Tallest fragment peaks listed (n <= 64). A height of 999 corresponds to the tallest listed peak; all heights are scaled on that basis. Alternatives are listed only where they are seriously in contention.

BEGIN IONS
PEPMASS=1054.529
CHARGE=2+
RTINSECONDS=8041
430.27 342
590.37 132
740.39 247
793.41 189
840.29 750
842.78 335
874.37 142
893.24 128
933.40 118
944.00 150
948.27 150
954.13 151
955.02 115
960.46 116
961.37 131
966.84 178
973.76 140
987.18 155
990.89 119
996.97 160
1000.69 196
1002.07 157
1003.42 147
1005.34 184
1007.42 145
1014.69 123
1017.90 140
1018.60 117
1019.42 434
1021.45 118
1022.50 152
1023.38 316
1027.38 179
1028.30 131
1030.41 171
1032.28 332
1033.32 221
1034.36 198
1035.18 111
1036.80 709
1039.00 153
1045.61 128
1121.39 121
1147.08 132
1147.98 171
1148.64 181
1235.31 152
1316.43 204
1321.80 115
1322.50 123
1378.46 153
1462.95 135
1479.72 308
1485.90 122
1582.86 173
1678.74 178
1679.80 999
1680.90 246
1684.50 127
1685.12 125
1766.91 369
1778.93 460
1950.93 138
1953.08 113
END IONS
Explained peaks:
y7: 793.41
y12: 1321.80
y15 +PPY: 1678.74
y15++: 840.29
b2 +[TMT6plex]-LS: 430.27
b6: 874.37
b7 +S: 961.37
b11: 1462.95
a7: 933.40
precursor-H2O++: 1045.61
Best hit: [TMT6plex]-LSPPYSSPQEFAQ[Deamidated]DVGR
Reliability: low
Neutral mass: 2107.043 Da

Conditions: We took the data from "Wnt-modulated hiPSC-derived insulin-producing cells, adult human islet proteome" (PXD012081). The sample under study is from Homo sapiens. Sample conditions: run type: fraction series; material: hiPSC-derived pancreatic endocrine cells and adult pancreatic islets (mixed in TMT pool); extract: basic pH reversed-phase peptide fraction. Peptides were produced with trypsin as the protease. Peptides were fragmented with CID and the spectra were recorded on Orbitrap Fusion. Fragment m/z values are accurate only to about 0.5.